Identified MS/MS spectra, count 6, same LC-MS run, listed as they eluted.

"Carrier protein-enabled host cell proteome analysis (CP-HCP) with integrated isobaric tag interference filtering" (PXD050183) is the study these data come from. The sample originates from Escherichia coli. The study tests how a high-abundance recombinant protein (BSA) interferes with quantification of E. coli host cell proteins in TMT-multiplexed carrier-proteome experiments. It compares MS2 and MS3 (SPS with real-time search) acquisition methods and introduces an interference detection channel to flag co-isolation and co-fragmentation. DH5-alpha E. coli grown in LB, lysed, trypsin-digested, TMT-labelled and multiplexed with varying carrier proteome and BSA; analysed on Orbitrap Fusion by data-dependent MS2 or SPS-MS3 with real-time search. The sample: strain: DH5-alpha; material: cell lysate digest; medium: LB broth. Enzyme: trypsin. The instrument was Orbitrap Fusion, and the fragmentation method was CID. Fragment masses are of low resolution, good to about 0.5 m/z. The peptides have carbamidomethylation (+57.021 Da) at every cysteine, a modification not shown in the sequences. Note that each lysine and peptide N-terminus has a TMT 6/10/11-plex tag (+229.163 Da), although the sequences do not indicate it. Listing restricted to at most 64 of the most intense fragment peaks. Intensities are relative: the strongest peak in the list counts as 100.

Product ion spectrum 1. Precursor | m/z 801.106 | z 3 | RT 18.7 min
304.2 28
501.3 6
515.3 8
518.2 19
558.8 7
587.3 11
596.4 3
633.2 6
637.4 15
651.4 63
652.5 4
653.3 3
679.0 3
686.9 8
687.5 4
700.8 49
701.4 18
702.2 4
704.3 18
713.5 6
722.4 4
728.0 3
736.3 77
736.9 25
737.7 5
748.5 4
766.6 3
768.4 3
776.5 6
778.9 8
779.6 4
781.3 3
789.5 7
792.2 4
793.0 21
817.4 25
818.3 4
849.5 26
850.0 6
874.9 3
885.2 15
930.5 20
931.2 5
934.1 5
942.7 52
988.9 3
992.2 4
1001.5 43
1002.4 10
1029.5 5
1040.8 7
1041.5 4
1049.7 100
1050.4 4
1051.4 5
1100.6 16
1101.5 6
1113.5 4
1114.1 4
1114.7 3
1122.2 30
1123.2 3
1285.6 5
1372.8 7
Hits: {"KGCPQSGQVAIIADVDER": "high, 99%"}
Chemical formula: C96[13C]8H175N27[15N]2O33S
Calculated monoisotopic mass: 2400.2837 Da
Protein match: Phytase AppA (appA, P07102)
Peak assignments: 304.2 = y2+ | 515.3 = b5++ | 518.2 = y4+ | 558.8 = b6++ | 587.3 = b7++ or b1+ | 633.2 = y5+ | 651.4 = b8++ | 686.9 = y13++ | 700.8 = b9++ | 704.3 = y6+ | 736.3 = b10++ | 776.5 = a3+ | 793.0 = b11++ | 817.4 = y7+ | 818.3 = y7+ isotope | 849.5 = b12++ | 885.2 = b13++ | 930.5 = y8+ | 942.7 = b14++ | 992.2 = b15++ | 1001.5 = y9+ | 1002.4 = y9+ isotope | 1029.5 = b5+ | 1049.7 = b16++ | 1100.6 = y10+ | 1101.5 = y10+ isotope | 1114.1 = b17++ | 1285.6 = y12+ | 1372.8 = y13+

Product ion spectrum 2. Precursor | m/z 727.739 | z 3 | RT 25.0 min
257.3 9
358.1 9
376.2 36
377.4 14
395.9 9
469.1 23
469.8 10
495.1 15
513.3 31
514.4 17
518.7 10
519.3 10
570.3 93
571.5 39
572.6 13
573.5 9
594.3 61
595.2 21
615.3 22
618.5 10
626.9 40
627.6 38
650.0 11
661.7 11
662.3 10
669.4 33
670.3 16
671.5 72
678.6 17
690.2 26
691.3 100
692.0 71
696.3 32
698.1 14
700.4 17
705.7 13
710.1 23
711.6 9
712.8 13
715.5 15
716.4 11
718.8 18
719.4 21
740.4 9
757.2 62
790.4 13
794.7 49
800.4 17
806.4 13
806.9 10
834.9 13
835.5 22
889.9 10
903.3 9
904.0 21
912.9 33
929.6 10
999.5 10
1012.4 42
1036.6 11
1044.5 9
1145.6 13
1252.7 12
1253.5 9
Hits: {"QHVPVFVTDEMVGHK": "high, 99%"}
Chemical formula: C93[13C]8H159N23[15N]2O26S
Calculated monoisotopic mass: 2180.1818 Da
Protein match: Small ribosomal subunit protein uS19 (rpsS, P0A7U5)
Peak assignments: 257.3 = y2++ | 358.1 = b1+ | 376.2 = y1+ | 395.9 = b5++ | 469.1 = b6++ | 495.1 = b2+ | 513.3 = y2+ | 518.7 = b7++ | 570.3 = y3+ | 571.5 = y3+ isotope | 594.3 = b3+ | 595.2 = b3+ isotope | 626.9 = b9++ | 669.4 = y4+ | 670.3 = y4+ isotope | 691.3 = b4+ or b10++ | 696.3 = y10++ | 757.2 = b11++ | 790.4 = b5+ | 794.7 = y12++ | 800.4 = y5+ | 806.4 = b12++ | 834.9 = b13++ or y13-H2O++ | 912.9 = y14++ | 929.6 = y6+ | 1036.6 = b7+ | 1044.5 = y7+ | 1145.6 = y8+ | 1252.7 = b9+ | 1253.5 = b9+ isotope

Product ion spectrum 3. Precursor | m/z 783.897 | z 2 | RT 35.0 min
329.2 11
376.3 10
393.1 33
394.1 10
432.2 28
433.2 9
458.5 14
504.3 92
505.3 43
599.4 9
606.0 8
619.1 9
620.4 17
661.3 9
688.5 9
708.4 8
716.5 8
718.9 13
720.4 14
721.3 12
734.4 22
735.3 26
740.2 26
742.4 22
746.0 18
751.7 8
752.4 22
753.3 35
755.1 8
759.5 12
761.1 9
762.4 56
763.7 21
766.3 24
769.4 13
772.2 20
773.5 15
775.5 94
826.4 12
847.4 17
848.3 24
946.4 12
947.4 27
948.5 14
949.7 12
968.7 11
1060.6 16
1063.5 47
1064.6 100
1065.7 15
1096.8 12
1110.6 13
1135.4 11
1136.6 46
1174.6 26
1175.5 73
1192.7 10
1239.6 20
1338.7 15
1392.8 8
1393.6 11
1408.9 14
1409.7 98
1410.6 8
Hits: {"SDTQWVIDSMR": "high, 98%"}
Chemical formula: C64[13C]4H108N17[15N]O22S
Calculated monoisotopic mass: 1565.7711 Da
Protein match: Galactose/methyl galactoside import ATP-binding protein MglA (mglA, Q8X5D9)
Peak assignments: 393.1 = y3+ | 394.1 = y3+ isotope | 432.2 = b2+ | 433.2 = b2+ isotope | 661.3 = b4+ | 720.4 = y6+ | 847.4 = b5+ | 946.4 = b6+ | 1135.4 = y9+ | 1174.6 = b8+ | 1392.8 = b10+

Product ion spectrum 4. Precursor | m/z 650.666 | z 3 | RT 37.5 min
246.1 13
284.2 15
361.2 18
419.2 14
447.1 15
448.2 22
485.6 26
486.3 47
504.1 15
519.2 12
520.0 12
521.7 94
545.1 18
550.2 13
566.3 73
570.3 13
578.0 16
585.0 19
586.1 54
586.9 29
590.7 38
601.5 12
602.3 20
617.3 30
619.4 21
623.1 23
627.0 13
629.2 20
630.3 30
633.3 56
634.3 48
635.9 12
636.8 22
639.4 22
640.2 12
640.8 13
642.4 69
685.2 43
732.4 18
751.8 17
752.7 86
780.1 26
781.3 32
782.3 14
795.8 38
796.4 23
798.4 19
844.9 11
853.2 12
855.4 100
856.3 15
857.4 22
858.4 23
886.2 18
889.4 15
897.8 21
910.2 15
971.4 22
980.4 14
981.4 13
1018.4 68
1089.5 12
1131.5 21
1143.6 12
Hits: {"QQEELLAEFNASDAR": "fairly high, 90%"}
Chemical formula: C80[13C]4H133N22[15N]O30
Calculated monoisotopic mass: 1948.9693 Da
Protein match: Ribosomal RNA small subunit methyltransferase B (rsmB, P36929)
Peak assignments: 246.1 = y2+ | 361.2 = y3+ | 448.2 = y4+ | 486.3 = b2+ | 519.2 = y5+ | 521.7 = b7++ | 586.1 = b8++ | 633.3 = y6+ | 751.8 = b11++ | 795.8 = b12++ | 853.2 = b13++ | 857.4 = b5+ | 980.4 = y9+

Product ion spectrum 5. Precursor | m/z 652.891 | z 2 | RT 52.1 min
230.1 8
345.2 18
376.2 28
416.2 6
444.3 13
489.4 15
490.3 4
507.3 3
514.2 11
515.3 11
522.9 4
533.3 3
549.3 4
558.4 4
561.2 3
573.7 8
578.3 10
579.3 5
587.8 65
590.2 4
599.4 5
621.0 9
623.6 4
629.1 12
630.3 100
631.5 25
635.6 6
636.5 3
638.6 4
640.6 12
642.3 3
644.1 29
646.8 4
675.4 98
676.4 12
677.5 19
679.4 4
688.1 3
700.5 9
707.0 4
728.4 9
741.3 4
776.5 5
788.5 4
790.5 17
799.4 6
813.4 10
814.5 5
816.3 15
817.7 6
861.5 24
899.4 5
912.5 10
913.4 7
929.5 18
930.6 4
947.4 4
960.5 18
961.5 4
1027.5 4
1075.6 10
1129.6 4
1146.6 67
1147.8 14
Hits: {"DVADWLK": "high, 99%"}
Chemical formula: C55[13C]8H99N11[15N]2O16
Calculated monoisotopic mass: 1303.7542 Da
Protein match: Ribonuclease R (rnr, P21499)
Peak assignments: 345.2 = b1+ | 376.2 = y1+ | 416.2 = a2+ | 444.3 = b2+ | 489.4 = y2+ | 490.3 = y2+ isotope | 515.3 = b3+ | 630.3 = b4+ | 631.5 = b4+ isotope | 644.1 = prec-H2O++ | 675.4 = y3+ | 676.4 = y3+ isotope | 788.5 = a5+ | 790.5 = y4+ | 799.4 = b5-NH3+ | 816.3 = b5+ | 861.5 = y5+ | 929.5 = b6+ | 930.6 = b6+ isotope | 960.5 = y6+ | 961.5 = y6+ isotope

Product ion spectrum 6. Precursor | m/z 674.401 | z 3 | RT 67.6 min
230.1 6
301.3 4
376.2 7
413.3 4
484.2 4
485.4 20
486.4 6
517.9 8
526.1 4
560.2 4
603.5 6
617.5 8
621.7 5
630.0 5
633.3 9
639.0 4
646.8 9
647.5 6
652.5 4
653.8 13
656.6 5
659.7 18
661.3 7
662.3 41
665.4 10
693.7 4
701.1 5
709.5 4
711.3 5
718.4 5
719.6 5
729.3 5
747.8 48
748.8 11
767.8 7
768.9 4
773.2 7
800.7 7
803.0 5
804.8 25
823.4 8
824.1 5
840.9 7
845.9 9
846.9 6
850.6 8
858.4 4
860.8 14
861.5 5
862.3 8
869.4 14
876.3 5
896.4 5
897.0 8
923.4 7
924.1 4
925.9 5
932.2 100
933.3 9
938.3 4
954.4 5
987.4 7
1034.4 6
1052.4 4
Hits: {"AWLEEEMGIKK": "fairly high, 90%"}
Chemical formula: C84[13C]12H156N17[15N]3O24S
Calculated monoisotopic mass: 2020.1636 Da
Protein match: UTP--glucose-1-phosphate uridylyltransferase (galU, P0AEP5)
Peak assignments: 301.3 = b1+ | 376.2 = y1+ | 485.4 = b6-H2O++ | 517.9 = y5++ | 646.8 = y7++ | 729.3 = b4+ | 823.4 = b10++ | 858.4 = b5+ | 860.8 = y10++ | 987.4 = b6+